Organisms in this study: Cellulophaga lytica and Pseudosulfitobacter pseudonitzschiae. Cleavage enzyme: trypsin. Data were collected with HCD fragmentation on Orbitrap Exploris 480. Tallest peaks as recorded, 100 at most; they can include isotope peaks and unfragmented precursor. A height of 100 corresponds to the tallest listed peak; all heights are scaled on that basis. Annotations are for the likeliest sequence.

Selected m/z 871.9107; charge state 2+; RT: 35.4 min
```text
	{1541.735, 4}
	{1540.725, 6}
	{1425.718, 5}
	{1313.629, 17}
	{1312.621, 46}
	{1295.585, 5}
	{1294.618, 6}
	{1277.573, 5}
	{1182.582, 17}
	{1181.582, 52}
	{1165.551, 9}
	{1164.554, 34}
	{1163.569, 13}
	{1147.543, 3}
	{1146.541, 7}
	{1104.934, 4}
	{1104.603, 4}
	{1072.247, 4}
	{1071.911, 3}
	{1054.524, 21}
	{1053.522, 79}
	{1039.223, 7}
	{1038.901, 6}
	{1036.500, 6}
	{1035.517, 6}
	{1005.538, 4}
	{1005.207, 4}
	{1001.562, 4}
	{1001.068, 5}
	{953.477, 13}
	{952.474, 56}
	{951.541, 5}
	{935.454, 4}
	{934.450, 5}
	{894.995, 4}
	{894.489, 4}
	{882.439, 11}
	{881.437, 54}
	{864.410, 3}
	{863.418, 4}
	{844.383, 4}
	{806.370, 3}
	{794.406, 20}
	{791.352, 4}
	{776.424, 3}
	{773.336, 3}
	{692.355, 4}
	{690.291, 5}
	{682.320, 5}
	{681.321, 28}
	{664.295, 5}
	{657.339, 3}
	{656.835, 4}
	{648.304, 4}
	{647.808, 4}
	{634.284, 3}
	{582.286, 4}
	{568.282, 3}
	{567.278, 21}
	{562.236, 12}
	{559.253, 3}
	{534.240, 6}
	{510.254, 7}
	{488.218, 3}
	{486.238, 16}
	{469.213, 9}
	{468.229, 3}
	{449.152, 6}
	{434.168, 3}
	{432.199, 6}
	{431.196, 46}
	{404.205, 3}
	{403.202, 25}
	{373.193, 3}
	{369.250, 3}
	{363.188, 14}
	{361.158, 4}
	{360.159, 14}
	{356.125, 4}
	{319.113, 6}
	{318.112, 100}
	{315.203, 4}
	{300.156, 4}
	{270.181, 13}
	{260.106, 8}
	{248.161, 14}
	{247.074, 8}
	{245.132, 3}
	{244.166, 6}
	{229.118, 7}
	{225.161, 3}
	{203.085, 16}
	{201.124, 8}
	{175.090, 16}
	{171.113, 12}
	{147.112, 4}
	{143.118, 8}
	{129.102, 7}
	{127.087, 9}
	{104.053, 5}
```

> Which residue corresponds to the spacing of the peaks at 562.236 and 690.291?
For a gap of 128.055, the match is glutamine (Q), with residue mass 128.059.

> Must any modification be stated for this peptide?
No, none.

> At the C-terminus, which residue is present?
Lysine, symbol K.

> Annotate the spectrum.
y1 at 147.112 | y2 at 248.161 | y3 at 363.188 | y4 at 510.254 | y5 at 567.278 | y6 at 681.321 | y7 at 794.406 | y8 at 881.437 | y9 at 952.474 | y10 at 1053.522 | y11 at 1181.582 | y12 at 1312.621 | y13 at 1425.718 | y14 at 1540.725 | b2 at 203.085 | b3 at 318.112 | b4 at 431.196 | b5 at 562.236 | b6 at 690.291 | y1-H2O at 129.102 | y6-NH3 at 664.295 | y8-NH3 at 864.410 | y9-NH3++ at 468.229 | y10-H2O at 1035.517 | y10-NH3 at 1036.500 | y11-H2O at 1163.569 | y11-NH3 at 1164.554 | y11-H2O++ at 582.286 | y12-H2O at 1294.618 | y12-NH3 at 1295.585 | y12-H2O++ at 647.808 | b7-H2O at 773.336 | a2 at 175.090 | a4 at 403.202 | a5 at 534.240 | SL internal at 201.124 | DL internal at 229.118 | LM internal at 245.132 | MD internal at 247.074 | MQ internal at 260.106 | MDL internal at 360.159 | LMQ internal at 373.193 | NGFD internal at 434.168 | DLMQ internal at 488.218 | immonium M at 104.053 | b3 isotope at 319.113 | a4 isotope at 404.205 | b4 isotope at 432.199 | y5 isotope at 568.282 | y12-H2O++ isotope at 648.304 | y6 isotope at 682.320 | y8 isotope at 882.439 | y9 isotope at 953.477 | y10 isotope at 1054.524 | y11-NH3 isotope at 1165.551 | y11 isotope at 1182.582 | y12 isotope at 1313.629 | y14 isotope at 1541.735

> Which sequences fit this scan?
AMDLMQTASLNGFDTK
Estimated probability: 99%
Could also be: none

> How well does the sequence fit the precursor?
Referenced to the computed m/z of 871.9080, the error is +3.1 ppm.

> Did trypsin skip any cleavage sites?
Missed cleavages: none.

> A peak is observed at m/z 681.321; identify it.
The signal at m/z 681.321 is annotated y6: the last 6 residues (NGFDTK), charge 1+.